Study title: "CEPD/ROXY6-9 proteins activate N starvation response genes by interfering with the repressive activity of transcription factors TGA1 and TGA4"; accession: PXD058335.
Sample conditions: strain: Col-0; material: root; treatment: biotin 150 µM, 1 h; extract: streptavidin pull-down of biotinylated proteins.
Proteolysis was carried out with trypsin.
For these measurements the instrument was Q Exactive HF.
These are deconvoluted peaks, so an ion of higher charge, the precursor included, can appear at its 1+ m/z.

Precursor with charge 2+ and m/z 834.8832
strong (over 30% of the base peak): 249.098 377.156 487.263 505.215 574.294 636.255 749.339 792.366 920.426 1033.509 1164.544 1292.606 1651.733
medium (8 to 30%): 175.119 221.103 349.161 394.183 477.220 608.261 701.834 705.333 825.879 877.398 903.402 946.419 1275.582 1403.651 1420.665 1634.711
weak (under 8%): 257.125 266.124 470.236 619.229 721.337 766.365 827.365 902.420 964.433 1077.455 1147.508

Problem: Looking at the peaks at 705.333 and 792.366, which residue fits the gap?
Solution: The difference is 87.033, which corresponds to serine (S), residue mass 87.032.

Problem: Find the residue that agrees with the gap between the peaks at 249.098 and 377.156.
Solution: Gap 128.058: glutamine (Q), residue mass 128.059.

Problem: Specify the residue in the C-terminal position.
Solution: It is arginine (R).

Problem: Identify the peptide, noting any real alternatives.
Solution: [Gln->pyro-Glu]-QHQQMLQSMSPSQR
How sure: very high
Other possibilities: none found

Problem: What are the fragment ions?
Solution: 505.215 -> b4, 1033.509 -> y9, 792.366 -> y7, 920.426 -> y8, 636.255 -> b5, 377.156 -> b3, 1164.544 -> y10, 487.263 -> y4, 1292.606 -> y11, 574.294 -> y5, 249.098 -> b2, 749.339 -> b6, 705.333 -> y6, 877.398 -> b7, 394.183 -> internal HQQ, 221.103 -> a2, 608.261 -> a5, 1275.582 -> y11-NH3, 175.119 -> y1, 903.402 -> y8-NH3, 477.220 -> a4, 349.161 -> a3, 946.419 -> b8-H2O, 701.834 -> y12-H2O^2+, 1403.651 -> y12-NH3, 1420.665 -> y12, 825.879 -> precursor-H2O^2+, 964.433 -> b8, 1077.455 -> b9-H2O, 470.236 -> y4-NH3, 257.125 -> internal QQ, 619.229 -> b5-NH3, 266.124 -> internal HQ, 902.420 -> y8-H2O